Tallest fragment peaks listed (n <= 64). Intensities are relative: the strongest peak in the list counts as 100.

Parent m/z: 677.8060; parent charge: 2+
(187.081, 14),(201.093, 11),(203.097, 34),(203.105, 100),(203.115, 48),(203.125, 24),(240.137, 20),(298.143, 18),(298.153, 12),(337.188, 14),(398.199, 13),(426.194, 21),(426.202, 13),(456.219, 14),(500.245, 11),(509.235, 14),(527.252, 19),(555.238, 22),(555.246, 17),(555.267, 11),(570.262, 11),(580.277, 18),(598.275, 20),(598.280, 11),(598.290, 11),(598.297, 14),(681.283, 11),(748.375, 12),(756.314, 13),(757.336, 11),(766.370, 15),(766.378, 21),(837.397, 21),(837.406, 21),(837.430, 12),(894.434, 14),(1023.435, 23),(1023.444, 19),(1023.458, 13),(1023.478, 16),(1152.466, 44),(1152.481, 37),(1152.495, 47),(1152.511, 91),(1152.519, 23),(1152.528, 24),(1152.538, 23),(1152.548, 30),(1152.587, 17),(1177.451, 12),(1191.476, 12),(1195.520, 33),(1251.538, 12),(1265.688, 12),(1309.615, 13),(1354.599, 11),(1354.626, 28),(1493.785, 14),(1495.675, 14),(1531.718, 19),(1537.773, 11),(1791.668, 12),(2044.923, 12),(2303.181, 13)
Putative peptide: APAESAAPAAGEEPS
Estimated confidence: high
Could also be: none in contention
Modified residues: none; Calculated mass: 1353.6048 Da; Mass error: -5.5 ppm; Matched intensity: 29%; Bond coverage: 9 of 14; From protein: Brain acid soluble protein 1 (BASP1, P80723); Order taken from the database: A1-A3, E4-S5, P8-A9, P14-S15
Peak annotations:
m/z 203.11: y2
m/z 240.14: b3
m/z 298.14: int. PAE
m/z 426.20: int. PAAGE
m/z 456.22: b5
m/z 509.24: b6-H2O
m/z 527.25: b6
m/z 555.25: int. PAAGEE
m/z 580.28: b7-H2O
m/z 598.28: b7
m/z 748.38: b9-H2O
m/z 757.34: y8
m/z 766.37: b9
m/z 837.41: b10
m/z 894.43: b11
m/z 1023.48: b12
m/z 1152.52: b13
m/z 1354.63: p

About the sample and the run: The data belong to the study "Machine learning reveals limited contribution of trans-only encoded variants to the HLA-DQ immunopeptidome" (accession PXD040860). Biological source: Homo sapiens. Sample conditions: run type: fraction series; strain: IHW09090; material: HLA-homozygous B lymphoblastoid cells; medium: RPMI with 15% fetal bovine serum and sodium pyruvate; extract: HLA-DQ-bound peptides (SPVL3 antibody affinity eluate); fraction: RP-HPLC fraction 14. These peptides were analyzed without prior protease digestion. MS used: TripleTOF 5600.